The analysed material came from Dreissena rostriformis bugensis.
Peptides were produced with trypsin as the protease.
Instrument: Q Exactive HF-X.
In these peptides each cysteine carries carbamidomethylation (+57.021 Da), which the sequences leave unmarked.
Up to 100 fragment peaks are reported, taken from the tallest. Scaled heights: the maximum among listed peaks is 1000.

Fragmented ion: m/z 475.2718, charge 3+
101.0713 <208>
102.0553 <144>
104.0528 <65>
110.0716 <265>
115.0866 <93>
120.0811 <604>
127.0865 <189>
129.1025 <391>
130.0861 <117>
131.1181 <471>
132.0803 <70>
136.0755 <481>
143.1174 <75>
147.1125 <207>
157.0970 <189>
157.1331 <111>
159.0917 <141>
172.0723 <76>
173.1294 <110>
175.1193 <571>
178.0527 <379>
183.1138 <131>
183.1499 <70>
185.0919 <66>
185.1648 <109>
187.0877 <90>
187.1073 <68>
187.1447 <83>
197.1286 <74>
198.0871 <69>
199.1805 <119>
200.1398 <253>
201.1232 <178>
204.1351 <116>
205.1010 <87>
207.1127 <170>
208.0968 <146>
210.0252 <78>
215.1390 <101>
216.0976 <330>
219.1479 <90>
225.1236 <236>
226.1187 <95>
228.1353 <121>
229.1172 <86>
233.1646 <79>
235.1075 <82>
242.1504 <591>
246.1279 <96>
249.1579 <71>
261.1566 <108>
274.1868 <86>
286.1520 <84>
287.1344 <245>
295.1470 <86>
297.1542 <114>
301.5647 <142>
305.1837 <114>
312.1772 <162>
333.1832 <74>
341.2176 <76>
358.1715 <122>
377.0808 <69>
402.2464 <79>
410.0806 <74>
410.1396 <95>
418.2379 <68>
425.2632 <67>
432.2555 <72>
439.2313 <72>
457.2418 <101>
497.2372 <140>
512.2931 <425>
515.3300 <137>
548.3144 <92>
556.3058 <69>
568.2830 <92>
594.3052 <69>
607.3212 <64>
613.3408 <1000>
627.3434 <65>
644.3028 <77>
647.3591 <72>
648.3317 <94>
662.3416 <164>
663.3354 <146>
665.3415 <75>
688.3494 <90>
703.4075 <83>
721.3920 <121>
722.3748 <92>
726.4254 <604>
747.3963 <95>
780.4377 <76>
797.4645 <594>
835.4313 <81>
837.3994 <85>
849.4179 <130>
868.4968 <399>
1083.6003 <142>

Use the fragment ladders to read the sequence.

The neutral mass calculated from the precursor m/z 475.2718 and charge 3+ is 1422.794 Da.

Take water plus a proton (19.018) as the start and read the y series from the C-terminus:
y1 175.1193: +156.1015 = R
y2 312.1772: +137.0579 = H
y3 425.2632: +113.0860 = L/I
y4 512.2931: +87.0299 = S
y5 613.3408: +101.0477 = T
y6 726.4254: +113.0846 = L/I
y7 797.4645: +71.0391 = A
y8 868.4968: +71.0323 = A
y10 1083.6003: +215.1035 = a mass that would fit N + T, or Q + S
The last y ion falls 340.20 short of MH+, which corresponds to a stretch of undetermined residues

b ions, from the N-terminus, starting at a proton (1.007):
b2 242.1504: +241.1431 = a mass that would fit L/I + Q
b3 341.2176: +99.0672 = V
b5 556.3058: +215.0882 = a mass that would fit N + T, or Q + S
b6 627.3434: +71.0376 = A

That gives {241.1431}V{215.0882}AALTSLHR; these steps do not settle the rest. Read L as L or I.

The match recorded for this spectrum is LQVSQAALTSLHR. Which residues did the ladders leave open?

LQ weighs 241.143, for the gap of 241.1431.
SQ weighs 215.091, for the gap of 215.0882.
Total: 1422.794 Da calculated, 1422.794 Da from the precursor.

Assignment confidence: 0.99
Fragment ions: Imm-Q at 101.0713 | Imm-H at 110.0716 | y1 at 175.1193 | b2-17 at 225.1236 | b2 at 242.1504 | internal SQA at 287.1344 | y2-17 at 295.1470 | y2 at 312.1772 | b3 at 341.2176 | internal SQAA at 358.1715 | y3 at 425.2632 | internal TSLH at 439.2313 | y4 at 512.2931 | b5 at 556.3058 | y5 at 613.3408 | b6 at 627.3434 | y12-17^2 at 647.3591 | y6 at 726.4254 | y7-17 at 780.4377 | y7 at 797.4645 | y8 at 868.4968 | y10 at 1083.6003